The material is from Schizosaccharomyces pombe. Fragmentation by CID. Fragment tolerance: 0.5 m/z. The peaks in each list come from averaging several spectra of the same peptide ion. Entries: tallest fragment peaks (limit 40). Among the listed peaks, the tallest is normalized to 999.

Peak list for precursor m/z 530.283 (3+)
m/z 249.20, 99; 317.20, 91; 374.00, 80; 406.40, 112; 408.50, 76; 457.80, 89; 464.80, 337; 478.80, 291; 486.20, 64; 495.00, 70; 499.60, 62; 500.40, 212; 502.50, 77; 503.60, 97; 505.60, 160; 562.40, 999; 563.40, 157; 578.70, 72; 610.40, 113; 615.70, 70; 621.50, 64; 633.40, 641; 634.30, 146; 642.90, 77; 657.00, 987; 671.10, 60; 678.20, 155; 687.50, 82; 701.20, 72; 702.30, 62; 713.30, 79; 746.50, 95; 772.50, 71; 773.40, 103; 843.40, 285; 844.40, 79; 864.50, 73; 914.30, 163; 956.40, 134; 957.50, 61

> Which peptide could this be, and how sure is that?
YLAGHSDVLAGVTASK (0.99)

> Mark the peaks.
- 249.20: a2
- 317.20: y7++
- 374.00: y8++
- 406.40: y4
- 478.80: b9++
- 505.60: b10-H2O++ or y5
- 562.40: y6
- 563.40: y6 isotope
- 621.50: y13++
- 633.40: y7
- 634.30: y7 isotope
- 642.90: b13++
- 657.00: y14++
- 746.50: y8
- 843.40: b8
- 844.40: b8 isotope
- 956.40: b9
- 957.50: b9 isotope

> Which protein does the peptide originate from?
Uncharacterized trans-sulfuration enzyme C23A1.14c (SPAC23A1.14c, O42851), residues 213 to 228.

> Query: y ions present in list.
y4, y6, y7, y8, y13 and y14.

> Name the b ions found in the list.
b8, b9 and b13.

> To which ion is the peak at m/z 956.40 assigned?
m/z 956.40 represents b9, namely the first 9 residues (YLAGHSDVL), charge 1+.